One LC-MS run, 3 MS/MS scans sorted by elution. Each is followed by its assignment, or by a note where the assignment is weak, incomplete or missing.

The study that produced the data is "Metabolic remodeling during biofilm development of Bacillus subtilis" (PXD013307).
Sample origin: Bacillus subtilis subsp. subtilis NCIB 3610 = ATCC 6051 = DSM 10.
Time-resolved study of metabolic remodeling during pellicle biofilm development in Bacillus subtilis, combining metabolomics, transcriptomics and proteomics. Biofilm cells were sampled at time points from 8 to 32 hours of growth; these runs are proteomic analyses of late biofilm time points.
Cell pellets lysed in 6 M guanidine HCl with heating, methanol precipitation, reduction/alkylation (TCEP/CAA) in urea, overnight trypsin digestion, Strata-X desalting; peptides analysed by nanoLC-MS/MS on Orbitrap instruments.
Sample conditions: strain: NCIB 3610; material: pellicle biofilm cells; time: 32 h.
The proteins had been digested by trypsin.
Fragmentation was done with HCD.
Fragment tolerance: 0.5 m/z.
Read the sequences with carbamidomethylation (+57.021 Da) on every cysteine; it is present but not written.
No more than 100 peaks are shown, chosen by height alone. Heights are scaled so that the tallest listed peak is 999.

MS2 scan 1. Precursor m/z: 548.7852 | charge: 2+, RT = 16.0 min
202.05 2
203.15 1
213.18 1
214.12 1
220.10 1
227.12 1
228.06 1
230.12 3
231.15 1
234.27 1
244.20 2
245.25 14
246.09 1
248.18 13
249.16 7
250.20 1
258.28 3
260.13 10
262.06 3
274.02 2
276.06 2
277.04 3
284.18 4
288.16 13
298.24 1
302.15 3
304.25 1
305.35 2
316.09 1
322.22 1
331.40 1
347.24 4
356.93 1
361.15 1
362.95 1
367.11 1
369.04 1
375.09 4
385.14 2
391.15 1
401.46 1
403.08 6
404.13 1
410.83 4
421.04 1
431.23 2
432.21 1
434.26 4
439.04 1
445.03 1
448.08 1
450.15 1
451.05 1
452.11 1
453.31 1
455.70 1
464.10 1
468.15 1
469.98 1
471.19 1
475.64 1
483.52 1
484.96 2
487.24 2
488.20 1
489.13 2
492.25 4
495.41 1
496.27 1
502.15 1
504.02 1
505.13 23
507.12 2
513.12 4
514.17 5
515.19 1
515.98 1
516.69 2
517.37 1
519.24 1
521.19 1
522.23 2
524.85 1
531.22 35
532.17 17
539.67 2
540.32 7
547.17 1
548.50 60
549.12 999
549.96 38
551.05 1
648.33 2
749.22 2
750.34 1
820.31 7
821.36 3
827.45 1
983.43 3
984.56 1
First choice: IYATTDKER (leaning)
What each peak is: b2 (277.04) | y6++ (375.09) | y7++ (410.83) | b4-H2O (431.23) | y8++ (492.25) | y6 (749.22) | y6 isotope (750.34) | y7 (820.31) | y7 isotope (821.36) | y8 (983.43) | y8 isotope (984.56)

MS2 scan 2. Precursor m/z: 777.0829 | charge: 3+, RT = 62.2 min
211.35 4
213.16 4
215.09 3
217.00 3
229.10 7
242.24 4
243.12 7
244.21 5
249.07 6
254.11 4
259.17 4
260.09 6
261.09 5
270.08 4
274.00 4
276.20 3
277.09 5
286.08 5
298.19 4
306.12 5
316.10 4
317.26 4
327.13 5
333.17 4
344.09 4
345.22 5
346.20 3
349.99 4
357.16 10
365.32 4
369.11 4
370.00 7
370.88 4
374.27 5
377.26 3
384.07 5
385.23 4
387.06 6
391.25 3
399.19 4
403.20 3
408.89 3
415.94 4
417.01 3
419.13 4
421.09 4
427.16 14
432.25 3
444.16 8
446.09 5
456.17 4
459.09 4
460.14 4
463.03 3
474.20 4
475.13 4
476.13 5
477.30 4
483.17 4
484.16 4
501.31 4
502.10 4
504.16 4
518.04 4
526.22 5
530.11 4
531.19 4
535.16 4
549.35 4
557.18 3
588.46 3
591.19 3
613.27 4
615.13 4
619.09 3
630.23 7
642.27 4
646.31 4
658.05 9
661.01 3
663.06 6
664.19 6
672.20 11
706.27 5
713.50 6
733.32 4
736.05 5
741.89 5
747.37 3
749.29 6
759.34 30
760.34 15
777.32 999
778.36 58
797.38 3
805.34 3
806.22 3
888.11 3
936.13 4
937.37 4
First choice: unassigned

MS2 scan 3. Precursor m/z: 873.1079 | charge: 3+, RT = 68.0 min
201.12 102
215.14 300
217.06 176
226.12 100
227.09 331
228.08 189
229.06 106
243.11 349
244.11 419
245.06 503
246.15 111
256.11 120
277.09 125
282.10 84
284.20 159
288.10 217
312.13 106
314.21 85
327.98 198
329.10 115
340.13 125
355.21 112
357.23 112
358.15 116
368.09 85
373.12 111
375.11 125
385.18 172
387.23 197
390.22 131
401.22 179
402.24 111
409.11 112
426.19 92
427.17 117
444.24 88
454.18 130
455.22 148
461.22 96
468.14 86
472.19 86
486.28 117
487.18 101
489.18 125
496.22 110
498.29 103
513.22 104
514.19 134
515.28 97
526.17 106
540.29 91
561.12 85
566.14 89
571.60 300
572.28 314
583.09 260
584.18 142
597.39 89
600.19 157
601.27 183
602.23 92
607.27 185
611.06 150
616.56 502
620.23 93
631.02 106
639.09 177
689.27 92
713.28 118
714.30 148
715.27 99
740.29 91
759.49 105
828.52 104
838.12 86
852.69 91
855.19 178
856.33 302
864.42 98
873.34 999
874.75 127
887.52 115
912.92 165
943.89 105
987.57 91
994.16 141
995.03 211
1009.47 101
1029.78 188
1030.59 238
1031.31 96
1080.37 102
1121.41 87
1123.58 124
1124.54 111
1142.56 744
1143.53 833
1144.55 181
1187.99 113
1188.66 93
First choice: EDLNEMFELVALAPSAFNLQHTK (confident)
Precursor error: +4.8 ppm
Matched intensity: 20%
Bonds covered: 11 of 22
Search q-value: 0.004
Order taken from the database: E1-D2, M6-L9, V10-L12, P14-A16, N18-L19, H21-K23
What each peak is: a2 (217.06) | b2-H2O (227.09) | b2 (245.06) | b3-H2O (340.13) | b3 (358.15) | y3 (385.18) | b4-H2O (454.18) | b4 (472.19) | y4 (513.22) | b5 (601.27) | b5 isotope (602.23) | y11++ (607.27) | b6-H2O (714.30) | y6 (740.29) | y7 (887.52) | b9 (1121.41) | y10 (1142.56)